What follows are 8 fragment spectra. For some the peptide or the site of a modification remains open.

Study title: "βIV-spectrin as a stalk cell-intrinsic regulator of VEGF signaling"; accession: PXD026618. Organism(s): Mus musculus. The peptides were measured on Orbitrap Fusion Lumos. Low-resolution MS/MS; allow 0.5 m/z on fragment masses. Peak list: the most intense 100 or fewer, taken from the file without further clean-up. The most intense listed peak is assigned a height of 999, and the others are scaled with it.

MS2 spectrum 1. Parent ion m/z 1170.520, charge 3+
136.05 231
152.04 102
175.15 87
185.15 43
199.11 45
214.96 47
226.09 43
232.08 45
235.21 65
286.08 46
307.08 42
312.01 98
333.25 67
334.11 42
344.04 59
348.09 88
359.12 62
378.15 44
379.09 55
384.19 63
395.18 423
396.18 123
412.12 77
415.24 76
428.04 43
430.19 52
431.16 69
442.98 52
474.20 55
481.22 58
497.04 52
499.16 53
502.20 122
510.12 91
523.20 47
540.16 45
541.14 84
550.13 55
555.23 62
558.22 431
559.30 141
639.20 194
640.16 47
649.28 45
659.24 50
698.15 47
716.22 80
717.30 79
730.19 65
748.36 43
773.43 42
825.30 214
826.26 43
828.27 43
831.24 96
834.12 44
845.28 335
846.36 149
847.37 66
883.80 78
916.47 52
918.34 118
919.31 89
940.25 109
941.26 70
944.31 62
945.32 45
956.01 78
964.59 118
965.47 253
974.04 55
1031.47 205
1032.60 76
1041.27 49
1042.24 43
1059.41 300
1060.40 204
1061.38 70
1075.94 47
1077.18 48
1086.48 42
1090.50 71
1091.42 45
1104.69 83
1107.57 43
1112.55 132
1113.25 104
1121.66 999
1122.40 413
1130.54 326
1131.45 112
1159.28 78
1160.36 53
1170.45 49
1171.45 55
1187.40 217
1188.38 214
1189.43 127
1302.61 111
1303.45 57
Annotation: nothing assigned
Peptide: no reliable match

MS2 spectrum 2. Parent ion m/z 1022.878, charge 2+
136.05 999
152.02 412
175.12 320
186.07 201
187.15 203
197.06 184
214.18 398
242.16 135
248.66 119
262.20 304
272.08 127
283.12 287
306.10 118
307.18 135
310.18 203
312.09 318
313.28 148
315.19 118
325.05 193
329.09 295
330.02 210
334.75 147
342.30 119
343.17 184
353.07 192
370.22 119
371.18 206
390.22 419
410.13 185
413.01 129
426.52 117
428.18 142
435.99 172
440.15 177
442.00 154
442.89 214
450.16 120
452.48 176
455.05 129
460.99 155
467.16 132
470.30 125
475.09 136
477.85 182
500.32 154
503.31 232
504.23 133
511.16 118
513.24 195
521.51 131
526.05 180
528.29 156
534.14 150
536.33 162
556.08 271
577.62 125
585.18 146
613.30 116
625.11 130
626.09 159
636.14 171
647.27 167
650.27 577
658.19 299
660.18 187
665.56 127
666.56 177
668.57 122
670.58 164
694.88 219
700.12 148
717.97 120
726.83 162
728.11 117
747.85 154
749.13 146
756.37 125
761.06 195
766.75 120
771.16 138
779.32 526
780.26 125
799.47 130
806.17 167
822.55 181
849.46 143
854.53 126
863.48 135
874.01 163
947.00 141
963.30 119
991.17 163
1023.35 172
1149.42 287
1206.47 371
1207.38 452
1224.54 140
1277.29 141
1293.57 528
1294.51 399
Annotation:
175.12 → y1 +R
262.20 → y2 +S
390.22 → y3 +Q
503.31 → y4 +L
650.27 → y5 +F
779.32 → y6 +E
214.18 → b2 +VN
1206.47 → y11-H3PO4
1293.57 → y12-H3PO4
197.06 → b2-NH3
283.12 → b3-H3PO4
370.22 → b4-H3PO4
450.16 → b4-H2O
636.14 → b6-H2O
186.07 → a2
353.07 → a3
440.15 → a4
1294.51 → y12-H3PO4 iso1
Peptide: VNS[Phospho]SGESGGES[Phospho]DEFLQSR (70%) or VNSS[Phospho]GESGGES[Phospho]DEFLQSR (20%)
Organism: Mus musculus

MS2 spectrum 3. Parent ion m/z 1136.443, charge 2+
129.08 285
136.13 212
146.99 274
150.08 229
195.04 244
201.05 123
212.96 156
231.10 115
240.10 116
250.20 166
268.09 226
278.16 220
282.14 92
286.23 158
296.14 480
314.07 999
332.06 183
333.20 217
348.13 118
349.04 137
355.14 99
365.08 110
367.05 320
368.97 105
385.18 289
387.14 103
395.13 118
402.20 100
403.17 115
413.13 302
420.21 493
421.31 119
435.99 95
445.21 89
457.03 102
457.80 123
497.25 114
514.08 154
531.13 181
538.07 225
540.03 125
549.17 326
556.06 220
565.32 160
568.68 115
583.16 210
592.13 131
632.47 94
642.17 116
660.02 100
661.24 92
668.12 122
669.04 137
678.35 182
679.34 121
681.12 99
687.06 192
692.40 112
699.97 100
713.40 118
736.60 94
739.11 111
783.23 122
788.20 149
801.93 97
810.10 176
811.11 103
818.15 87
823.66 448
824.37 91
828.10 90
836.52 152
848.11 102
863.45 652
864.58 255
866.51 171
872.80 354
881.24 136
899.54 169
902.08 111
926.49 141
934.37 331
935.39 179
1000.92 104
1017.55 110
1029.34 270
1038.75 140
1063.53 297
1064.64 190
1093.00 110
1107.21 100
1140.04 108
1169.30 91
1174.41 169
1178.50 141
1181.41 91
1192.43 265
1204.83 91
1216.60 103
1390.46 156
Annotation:
146.99 → y1 +K
333.20 → y3 +SV
420.21 → y4 +S
549.17 → y5 +E
678.35 → y6 +E
863.45 → y8 +GK
934.37 → y9 +A
1063.53 → y10 +E
1192.43 → y11 +E
231.10 → b2 +ET
332.06 → b3 +T
669.04 → b6 +VAS[Phospho]
129.08 → y1-H2O
402.20 → y4-H2O
1390.46 → y13-H3PO4
872.80 → y16-H3PO4 2+
212.96 → b2-H2O
314.07 → b3-H2O
413.13 → b4-H2O
403.17 → a4 or y4-NH3
421.31 → y4 iso1
864.58 → y8 iso1
935.39 → y9 iso1
1064.64 → y10 iso1
Peptide: ETTVAS[Phospho]DS[Phospho]EEEAGKEESSVK (80%) or ETT[Phospho]VASDS[Phospho]EEEAGKEESSVK (10%) or ETT[Phospho]VAS[Phospho]DSEEEAGKEESSVK (10%)
Organism: Mus musculus

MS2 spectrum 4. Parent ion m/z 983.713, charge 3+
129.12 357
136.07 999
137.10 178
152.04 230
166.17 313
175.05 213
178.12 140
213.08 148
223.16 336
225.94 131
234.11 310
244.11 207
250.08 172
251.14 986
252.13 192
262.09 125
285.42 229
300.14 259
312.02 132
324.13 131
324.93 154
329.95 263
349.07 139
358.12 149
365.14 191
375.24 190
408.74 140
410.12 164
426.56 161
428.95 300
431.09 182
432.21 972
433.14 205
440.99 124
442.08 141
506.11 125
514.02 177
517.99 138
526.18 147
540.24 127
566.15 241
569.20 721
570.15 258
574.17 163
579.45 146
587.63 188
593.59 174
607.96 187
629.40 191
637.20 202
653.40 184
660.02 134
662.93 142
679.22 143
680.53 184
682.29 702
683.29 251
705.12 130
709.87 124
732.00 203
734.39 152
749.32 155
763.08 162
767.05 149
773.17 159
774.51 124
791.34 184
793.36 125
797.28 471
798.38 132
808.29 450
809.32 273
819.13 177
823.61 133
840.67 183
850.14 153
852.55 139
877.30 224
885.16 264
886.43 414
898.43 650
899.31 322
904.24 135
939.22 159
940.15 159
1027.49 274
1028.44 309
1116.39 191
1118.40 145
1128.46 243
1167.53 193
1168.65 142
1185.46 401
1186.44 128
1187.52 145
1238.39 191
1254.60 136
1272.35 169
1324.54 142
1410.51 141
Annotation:
175.05 → y1 +R
375.24 → y3 +SL
432.21 → y4 +G
569.20 → y5 +H
682.29 → y6 +L
797.28 → y7 +D
898.43 → y8 +T
1027.49 → y9 +E
1128.46 → y10 +T
1185.46 → y11 +G
680.53 → y13 2+ +SS
251.14 → b2 +LH
365.14 → b3 +N
679.22 → b6 +ENA
808.29 → b7 +E
358.12 → y3-NH3
1167.53 → y11-H2O
1238.39 → b11-H2O
223.16 → a2
433.14 → y4 iso1
570.15 → y5 iso1
683.29 → y6 iso1
798.38 → y7 iso1
809.32 → b7 iso1
899.31 → y8 iso1
1168.65 → y11-H2O iso1
1186.44 → y11 iso1
Peptide: LHNENAEMDSDS[Phospho]S[Phospho]SSGTETDLHGSLR (25%) or LHNENAEMDSDS[Phospho]SS[Phospho]SGTETDLHGSLR (15%) or LHNENAEMDS[Phospho]DSS[Phospho]SSGTETDLHGSLR (10%) or LHNENAEMDSDS[Phospho]SSS[Phospho]GTETDLHGSLR (10%)

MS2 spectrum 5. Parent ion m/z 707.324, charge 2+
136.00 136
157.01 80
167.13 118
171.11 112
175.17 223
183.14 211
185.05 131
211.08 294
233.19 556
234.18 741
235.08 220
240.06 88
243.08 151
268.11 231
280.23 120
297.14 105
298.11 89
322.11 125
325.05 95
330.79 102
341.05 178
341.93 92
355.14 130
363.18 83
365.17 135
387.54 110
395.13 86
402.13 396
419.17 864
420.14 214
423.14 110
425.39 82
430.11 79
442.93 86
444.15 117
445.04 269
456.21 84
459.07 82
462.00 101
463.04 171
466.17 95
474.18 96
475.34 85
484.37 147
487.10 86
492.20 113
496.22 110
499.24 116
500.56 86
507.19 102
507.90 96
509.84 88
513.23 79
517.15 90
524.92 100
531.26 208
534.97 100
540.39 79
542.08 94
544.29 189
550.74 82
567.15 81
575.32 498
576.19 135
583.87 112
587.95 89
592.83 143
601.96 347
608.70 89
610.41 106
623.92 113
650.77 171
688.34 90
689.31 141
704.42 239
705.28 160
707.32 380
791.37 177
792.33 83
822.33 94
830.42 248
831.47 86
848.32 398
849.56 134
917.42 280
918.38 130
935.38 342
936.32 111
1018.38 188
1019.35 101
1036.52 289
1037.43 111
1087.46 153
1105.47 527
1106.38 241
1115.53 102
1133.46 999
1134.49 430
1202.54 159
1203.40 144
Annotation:
175.17 → y1 +R
322.11 → y2 +F
419.17 → y3 +P
575.32 → y5 +GV
704.42 → y6 +E
791.37 → y7 +S
848.32 → y8 +G
935.38 → y9 +S
1036.52 → y10 +T
650.77 → y12 2+ +PS[Phospho]
211.08 → b2 +LP
157.01 → y1-H2O
830.42 → y8-H2O
917.42 → y9-H2O
1105.47 → y11-H3PO4
1202.54 → y12-H3PO4
601.96 → y12-H3PO4 2+
280.23 → b3-H3PO4
183.14 → a2
420.14 → y3 iso1
576.19 → y5 iso1
792.33 → y7 iso1
831.47 → y8-H2O iso1
936.32 → y9 iso1
1037.43 → y10 iso1
1106.38 → y11-H3PO4 iso1
Peptide: LPS[Phospho]TSGSEGVPFR (55%) or LPST[Phospho]SGSEGVPFR (25%) or LPSTS[Phospho]GSEGVPFR (20%)
Organism: Mus musculus

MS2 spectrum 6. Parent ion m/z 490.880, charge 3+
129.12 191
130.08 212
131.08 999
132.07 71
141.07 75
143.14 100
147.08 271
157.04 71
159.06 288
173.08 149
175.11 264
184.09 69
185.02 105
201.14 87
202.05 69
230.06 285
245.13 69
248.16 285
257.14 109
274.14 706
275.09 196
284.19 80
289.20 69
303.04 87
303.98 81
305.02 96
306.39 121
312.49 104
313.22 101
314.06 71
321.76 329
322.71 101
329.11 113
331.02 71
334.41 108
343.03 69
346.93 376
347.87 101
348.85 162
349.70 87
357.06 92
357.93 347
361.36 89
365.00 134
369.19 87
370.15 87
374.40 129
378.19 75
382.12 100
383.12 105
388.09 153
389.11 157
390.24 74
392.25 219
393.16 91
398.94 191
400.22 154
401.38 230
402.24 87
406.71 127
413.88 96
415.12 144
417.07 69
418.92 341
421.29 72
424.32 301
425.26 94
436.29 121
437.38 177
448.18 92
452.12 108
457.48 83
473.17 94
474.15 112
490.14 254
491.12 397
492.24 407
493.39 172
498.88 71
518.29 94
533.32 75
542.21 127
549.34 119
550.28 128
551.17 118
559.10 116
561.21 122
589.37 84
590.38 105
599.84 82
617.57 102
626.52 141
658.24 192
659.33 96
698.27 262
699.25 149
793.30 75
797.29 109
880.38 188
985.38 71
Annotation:
147.08 → y1 +K
248.16 → y2 +T
398.94 → y6 2+
448.18 → y7 2+ +V
498.88 → y8 2+ +T
542.21 → y9 2+ +S
599.84 → y10 2+ +D
159.06 → b2 +SA
388.09 → b4 +ND
406.71 → b8 2+
129.12 → y1-H2O
378.19 → y3-NH3
561.21 → y5-H3PO4
985.38 → y9-H3PO4
533.32 → y9-H2O 2+
141.07 → b2-H2O
370.15 → b4-H2O
131.08 → a2
245.13 → a3
Peptide: SANDSTVHS[Phospho]PFTK (95%) or SANDSTVHSPFT[Phospho]K (5%)
Formula: C59H92N17O25P | Explained intensity: 22% | Organism: Mus musculus

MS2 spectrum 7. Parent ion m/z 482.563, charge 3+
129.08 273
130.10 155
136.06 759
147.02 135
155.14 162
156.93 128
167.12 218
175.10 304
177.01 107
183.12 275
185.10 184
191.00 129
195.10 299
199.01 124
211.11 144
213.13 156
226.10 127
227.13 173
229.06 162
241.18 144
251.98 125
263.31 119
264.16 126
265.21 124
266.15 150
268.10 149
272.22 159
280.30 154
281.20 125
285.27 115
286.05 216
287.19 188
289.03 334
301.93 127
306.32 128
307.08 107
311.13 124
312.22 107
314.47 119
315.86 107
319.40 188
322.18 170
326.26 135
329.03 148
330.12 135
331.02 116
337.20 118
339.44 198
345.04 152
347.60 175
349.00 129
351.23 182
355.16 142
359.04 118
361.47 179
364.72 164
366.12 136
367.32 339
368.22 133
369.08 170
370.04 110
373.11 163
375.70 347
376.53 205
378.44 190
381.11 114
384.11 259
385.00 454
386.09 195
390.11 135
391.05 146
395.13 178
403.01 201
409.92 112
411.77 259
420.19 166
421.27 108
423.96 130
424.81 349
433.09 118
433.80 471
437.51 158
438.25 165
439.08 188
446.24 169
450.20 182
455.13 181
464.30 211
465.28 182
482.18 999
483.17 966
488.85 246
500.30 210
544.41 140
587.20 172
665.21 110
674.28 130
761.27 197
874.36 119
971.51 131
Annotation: nothing assigned
Peptide: none found

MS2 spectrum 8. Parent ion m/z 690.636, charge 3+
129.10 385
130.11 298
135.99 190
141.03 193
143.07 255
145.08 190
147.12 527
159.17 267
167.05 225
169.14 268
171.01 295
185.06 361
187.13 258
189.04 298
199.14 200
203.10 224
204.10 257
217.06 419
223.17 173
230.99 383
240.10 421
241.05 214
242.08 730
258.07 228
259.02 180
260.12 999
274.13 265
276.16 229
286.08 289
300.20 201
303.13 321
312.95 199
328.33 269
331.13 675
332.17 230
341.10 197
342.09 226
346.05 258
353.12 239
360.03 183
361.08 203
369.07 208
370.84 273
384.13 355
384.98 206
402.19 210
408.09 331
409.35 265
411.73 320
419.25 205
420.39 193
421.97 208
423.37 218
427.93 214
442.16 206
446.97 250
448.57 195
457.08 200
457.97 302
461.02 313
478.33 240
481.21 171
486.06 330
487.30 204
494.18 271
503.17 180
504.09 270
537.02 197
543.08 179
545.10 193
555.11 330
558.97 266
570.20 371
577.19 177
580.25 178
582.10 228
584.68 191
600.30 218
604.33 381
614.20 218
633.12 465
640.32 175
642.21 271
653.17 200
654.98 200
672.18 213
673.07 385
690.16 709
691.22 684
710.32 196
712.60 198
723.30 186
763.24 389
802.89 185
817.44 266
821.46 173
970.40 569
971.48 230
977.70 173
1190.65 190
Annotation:
147.12 → y1 +K
276.16 → y2 +E
633.12 → y5 +EDL
970.40 → y8 +SHI
673.07 → y12 2+
604.33 → y16 3+
145.08 → b2 +GS
260.12 → b3 +D
331.13 → b4 +A
457.97 → b9 2+
129.10 → y1-H2O
242.08 → b3-H2O
402.19 → a5
971.48 → y8 iso1
Peptide: GSDAVS[Phospho]ETSSVSHIEDLEK (45%) or GSDAVSETSS[Phospho]VSHIEDLEK (30%) or GSDAVSETS[Phospho]SVSHIEDLEK (15%) or GSDAVSET[Phospho]SSVSHIEDLEK (5%)
Organism: Mus musculus